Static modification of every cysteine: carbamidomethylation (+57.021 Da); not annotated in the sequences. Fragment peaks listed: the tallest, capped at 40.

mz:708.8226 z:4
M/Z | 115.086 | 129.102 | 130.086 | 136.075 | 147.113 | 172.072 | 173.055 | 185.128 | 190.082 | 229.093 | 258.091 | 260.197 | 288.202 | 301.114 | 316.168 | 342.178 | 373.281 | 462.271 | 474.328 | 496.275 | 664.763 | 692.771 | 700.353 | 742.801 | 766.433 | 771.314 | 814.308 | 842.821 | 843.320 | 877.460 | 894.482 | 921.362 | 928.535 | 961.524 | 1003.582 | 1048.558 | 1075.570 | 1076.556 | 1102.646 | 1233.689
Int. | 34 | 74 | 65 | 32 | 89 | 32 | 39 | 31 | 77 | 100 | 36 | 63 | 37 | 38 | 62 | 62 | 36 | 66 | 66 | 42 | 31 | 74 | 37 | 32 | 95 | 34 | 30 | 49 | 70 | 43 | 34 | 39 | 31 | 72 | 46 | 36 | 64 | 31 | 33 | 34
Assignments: 147.113 y1 | 260.197 y2 | 373.281 y3 | 474.328 y4 | 766.433 y6 | 496.275 y8²⁺ | 1048.558 y9 | 173.055 b2 | 301.114 b3 | 814.308 b14²⁺ | 842.821 b15²⁺ | 129.102 y1-H2O | 130.086 y1-NH3 | 877.460 y7-NH3 | 136.075 immonium Y | 843.320 b15²⁺ isotope
Sequence: DGQPCMDHDRQTGEGVGPQEYTLLK picked at isotope +1
Match probability: 85%
Runners-up: anything else (confidence 15%)
Calculated mass: 2830.2650 Da | Matched intensity: 43% | Backbone bonds with an ion: 11 of 24 | Protein match: Leucine--tRNA ligase, cytoplasmic (LARS1, Q9P2J5)

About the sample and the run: The sample originates from Homo sapiens. Recorded for this sample: clinical group: histologically normal; time: adult; material: testis; extract: basic reversed-phase peptide fractionation; method: basic reversed-phase fractionation, LTQ Orbitrap Elite; fraction: 01. The digestion used trypsin. Fragment ions were generated by HCD.